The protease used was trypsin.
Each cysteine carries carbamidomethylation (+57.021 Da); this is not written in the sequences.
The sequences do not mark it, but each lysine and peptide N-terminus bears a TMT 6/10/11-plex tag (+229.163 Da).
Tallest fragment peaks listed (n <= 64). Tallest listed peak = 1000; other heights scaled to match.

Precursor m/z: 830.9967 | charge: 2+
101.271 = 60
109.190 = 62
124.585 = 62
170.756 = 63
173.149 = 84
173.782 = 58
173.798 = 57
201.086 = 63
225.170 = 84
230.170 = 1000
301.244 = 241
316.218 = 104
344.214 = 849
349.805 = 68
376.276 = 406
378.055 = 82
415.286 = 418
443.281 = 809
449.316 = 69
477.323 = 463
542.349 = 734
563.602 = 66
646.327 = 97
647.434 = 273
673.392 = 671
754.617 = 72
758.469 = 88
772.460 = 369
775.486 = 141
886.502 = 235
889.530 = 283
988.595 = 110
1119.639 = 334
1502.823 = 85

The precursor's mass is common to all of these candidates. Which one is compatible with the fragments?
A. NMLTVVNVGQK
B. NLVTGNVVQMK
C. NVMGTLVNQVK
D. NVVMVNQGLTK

D, NVVMVNQGLTK. Counting the matched b and y ions gives 2 for A, 2 for B, 3 for C and 13 for D.

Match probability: 99%
Assigned peaks: 376.276: y1; 477.323: y2; 647.434: y4; 775.486: y5; 889.530: y6; 988.595: y7; 1119.639: y8; 344.214: b1; 443.281: b2; 542.349: b3; 673.392: b4; 772.460: b5; 886.502: b6; 316.218: a1; 415.286: a2; 230.170: whole tag